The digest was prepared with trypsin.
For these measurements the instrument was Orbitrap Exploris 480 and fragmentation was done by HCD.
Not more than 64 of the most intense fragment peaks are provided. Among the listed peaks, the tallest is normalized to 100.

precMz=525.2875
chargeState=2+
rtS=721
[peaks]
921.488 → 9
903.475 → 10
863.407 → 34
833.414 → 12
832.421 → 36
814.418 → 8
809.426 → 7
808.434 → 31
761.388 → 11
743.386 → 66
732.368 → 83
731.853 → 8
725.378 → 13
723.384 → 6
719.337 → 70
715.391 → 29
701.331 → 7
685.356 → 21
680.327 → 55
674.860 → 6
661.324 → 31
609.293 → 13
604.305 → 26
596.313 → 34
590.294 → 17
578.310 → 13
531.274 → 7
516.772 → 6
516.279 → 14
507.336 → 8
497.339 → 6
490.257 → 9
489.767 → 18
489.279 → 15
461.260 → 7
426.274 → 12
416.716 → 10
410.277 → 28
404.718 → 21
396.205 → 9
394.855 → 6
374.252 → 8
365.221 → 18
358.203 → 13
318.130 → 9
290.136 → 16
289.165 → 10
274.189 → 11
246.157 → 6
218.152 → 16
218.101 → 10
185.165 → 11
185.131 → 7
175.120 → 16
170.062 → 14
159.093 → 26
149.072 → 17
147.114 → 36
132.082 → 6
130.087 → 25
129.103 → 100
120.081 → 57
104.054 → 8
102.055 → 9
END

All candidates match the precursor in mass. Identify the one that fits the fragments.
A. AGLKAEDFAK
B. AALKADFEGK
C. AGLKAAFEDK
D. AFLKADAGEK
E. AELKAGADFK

Candidate A.

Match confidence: 0.99
Fragment ions: imm E (102.06) | imm F (120.08) | y1-H2O (129.10) | y1-NH3 (130.09) | y1 (147.11) | y2 (218.15) | y3 (365.22) | y7-NH3²⁺ (396.21) | y7²⁺ (404.72) | b8²⁺ (416.72) | y8²⁺ (461.26) | y9²⁺ (489.77) | precursor-H2O²⁺ (516.28) | precursor-NH3²⁺ (516.77) | y5 (609.29) | y6 (680.33) | b7 (685.36) | y7 (808.43) | b8-H2O (814.42) | b8 (832.42) | b9 (903.48)